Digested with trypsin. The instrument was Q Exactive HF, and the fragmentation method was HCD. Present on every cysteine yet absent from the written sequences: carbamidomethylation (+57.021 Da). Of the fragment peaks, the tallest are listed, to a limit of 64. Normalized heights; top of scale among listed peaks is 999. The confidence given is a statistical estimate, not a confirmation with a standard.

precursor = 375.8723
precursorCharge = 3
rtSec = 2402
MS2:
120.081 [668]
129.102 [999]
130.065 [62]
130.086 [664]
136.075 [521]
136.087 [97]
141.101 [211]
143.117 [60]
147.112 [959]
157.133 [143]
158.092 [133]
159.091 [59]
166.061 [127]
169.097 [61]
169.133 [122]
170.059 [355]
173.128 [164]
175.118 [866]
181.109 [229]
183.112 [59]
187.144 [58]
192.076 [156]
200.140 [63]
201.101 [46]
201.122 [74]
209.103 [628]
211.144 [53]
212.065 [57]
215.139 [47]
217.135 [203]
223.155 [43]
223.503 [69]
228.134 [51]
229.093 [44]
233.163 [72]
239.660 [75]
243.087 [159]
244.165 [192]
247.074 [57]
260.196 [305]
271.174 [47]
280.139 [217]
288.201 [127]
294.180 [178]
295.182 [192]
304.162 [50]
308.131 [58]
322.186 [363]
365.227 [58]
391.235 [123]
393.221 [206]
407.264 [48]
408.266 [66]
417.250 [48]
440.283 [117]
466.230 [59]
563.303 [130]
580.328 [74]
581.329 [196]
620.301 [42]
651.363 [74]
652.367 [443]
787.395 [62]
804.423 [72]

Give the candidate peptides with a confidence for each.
{"LAHALNDMIK": "high, 99%"}

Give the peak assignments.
{"129.102": "y1-H2O", "147.112": "y1", "130.086": "y1-NH3", "322.186": "b3", "260.196": "y2", "280.139": "int(AHA)", "393.221": "b4", "157.133": "a2", "563.303": "prec^2+", "391.235": "y3", "804.423": "y7", "787.395": "y7-NH3", "365.227": "a4", "620.301": "y5"}

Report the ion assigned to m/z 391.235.
At m/z 391.235 the ion is y3, which denotes the last 3 residues (MIK), charge 1+.

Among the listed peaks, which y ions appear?
y1, y2, y3, y5 and y7.